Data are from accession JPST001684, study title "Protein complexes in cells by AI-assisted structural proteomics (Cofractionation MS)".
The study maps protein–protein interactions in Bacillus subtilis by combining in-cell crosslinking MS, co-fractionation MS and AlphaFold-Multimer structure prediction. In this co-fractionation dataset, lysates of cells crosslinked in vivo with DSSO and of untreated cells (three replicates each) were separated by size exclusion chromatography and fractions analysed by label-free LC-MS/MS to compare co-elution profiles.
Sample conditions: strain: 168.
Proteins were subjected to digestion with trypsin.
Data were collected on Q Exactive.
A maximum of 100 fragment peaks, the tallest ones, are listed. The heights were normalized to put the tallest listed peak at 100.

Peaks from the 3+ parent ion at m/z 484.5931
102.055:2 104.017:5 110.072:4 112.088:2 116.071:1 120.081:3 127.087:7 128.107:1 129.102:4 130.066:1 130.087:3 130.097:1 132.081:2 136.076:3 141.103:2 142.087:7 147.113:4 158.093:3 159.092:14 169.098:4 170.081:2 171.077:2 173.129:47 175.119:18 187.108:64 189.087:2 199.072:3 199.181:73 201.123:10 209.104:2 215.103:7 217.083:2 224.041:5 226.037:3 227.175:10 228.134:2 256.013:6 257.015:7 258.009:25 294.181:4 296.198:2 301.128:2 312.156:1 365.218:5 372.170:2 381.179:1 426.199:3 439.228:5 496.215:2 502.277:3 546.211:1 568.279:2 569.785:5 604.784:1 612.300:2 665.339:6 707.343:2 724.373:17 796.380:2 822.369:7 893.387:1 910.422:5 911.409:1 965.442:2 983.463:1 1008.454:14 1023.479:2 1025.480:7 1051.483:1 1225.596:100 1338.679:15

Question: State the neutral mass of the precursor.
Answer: 1450.757 Da = 3 × (m/z − 1.00728).

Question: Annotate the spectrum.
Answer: imm E 102.055, imm R-NH3 112.088, imm Y 136.076, y1-NH3 158.093, imm W 159.092, IS-CO internal 173.129, y1 175.119, a2 199.181, IS internal 201.123, b2 227.175, b3-H2O 296.198, y3 439.228, y8 2+ 569.785, y9-NH3 2+ 604.784, y5-NH3 707.343, y5 724.373, y6-NH3 822.369, y7-NH3 1008.454, y7 1025.480, y9 1225.596, y10 1338.679

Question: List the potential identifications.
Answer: LISIWDREYTR
Match confidence: 0.99

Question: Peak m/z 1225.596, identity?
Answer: Ion y9 is the peak at m/z 1225.596: the last 9 residues (SIWDREYTR), charge 1+.

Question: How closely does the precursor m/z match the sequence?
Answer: Referenced to the computed m/z of 484.5929, the error is +0.4 ppm.

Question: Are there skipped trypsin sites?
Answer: Cleavage did not occur after R7; the total is 1.